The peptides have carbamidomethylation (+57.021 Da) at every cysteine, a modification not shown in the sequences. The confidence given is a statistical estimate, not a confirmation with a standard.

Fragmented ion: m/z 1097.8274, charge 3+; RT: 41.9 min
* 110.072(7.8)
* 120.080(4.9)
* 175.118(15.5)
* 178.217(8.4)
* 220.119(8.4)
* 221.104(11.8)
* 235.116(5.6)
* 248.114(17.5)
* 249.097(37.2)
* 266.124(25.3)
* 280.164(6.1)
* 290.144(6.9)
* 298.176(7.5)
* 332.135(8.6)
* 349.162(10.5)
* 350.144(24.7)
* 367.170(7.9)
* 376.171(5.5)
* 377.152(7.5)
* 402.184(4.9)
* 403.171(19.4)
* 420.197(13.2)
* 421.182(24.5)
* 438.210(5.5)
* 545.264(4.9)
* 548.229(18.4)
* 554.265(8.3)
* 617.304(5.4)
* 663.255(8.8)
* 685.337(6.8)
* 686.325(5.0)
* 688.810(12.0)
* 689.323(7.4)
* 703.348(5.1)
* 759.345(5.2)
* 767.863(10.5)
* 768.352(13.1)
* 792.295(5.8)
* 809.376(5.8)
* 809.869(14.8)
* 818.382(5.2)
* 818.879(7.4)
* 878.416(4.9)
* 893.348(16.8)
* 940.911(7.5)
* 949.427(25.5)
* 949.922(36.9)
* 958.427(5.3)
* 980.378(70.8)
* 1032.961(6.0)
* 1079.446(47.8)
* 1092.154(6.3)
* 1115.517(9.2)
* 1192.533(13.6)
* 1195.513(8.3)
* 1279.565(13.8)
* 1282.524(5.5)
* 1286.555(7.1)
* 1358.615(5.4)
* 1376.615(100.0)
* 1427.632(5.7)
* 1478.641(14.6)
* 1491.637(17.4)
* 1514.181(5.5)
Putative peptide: QHTAPVSPHSTFFDTFDPSLVSTEDEEDR (0.99)
Molecular formula: C143H207N37O53; Monoisotopic mass: 3290.4640 Da; Precursor mass error: -1.1 ppm; Intensity explained: 79%; Backbone bonds with an ion: 15 of 28
Ions assigned:
175.118,y1
290.144,y2
548.229,y4
663.255,y5
332.135,y5^2
792.295,y6
893.348,y7
980.378,y8
1079.446,y9
1192.533,y10
1279.565,y11
1376.615,y12
688.810,y12^2
1491.637,y13
1427.632,y25^2
266.124,b2
367.170,b3
438.210,b4
958.427,b17^2
1358.615,y12-H2O
248.114,b2-H2O
249.097,b2-NH3
349.162,b3-H2O
350.144,b3-NH3
420.197,b4-H2O
421.182,b4-NH3
617.304,b6-NH3
703.348,b7-H2O
767.863,b14-H2O^2
768.352,b14-NH3^2
818.382,b15-H2O^2
818.879,b15-NH3^2
949.427,b17-H2O^2
949.922,b17-NH3^2
1092.154,p-NH3^3
235.116,PH internal
280.164,PSL-H2O internal
298.176,PSL internal
110.072,H immonium
120.080,F immonium
689.323,y12^2+i

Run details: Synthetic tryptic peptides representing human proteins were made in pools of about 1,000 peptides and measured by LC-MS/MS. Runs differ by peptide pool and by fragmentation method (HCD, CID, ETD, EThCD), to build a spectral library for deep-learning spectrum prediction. Recorded for this sample: run type: standard; material: synthetic tryptic peptide pool. Acquired on Orbitrap Fusion ETD with HCD. The peptides are synthetic standards.